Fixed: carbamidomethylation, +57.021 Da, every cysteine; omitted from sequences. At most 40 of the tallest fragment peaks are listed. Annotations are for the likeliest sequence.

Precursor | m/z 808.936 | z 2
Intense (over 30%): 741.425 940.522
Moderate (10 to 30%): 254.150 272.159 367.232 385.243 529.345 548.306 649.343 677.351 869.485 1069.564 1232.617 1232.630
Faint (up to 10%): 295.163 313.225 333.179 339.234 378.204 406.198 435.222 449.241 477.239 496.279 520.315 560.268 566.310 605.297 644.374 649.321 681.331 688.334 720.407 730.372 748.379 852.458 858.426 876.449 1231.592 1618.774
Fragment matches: y5 at 529.345, y6 +D at 644.374, y7 +P at 741.425, y8 +Q at 869.485, y9 +A at 940.522, y10 +E at 1069.564, y11 +Y at 1232.630, b3 +AVT at 272.159, b4 +L at 385.243, b5 +Y at 548.306, b6 +E at 677.351, b7 +A at 748.379, b8 +Q at 876.449, y8-NH3 at 852.458, b3-H2O at 254.150, b4-H2O at 367.232, b7-H2O at 730.372, a5 at 520.315, internal TLY at 378.204, internal LYE at 406.198, internal PDAVL at 496.279
What it could be:
- AVTLYEAQPDAVLAR, 0.99
Modified residues: none; Chemical formula: C72H117N19O23; Monoisotopic mass: 1615.8570 Da; Explained intensity: 78%; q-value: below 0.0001; Protein match: tRNA 5-methylaminomethyl-2-thiouridine biosynthesis bifunctional protein MnmC (mnmC, Q9AA58); Protein positions: 308-322; Taxon: Caulobacter vibrioides

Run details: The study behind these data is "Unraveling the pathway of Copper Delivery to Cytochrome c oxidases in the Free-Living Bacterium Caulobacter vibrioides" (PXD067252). Species sampled: Caulobacter vibrioides NA1000. Recorded for this sample: strain: NA1000; material: whole cells. Digestion: trypsin. Data were collected on timsTOF Pro.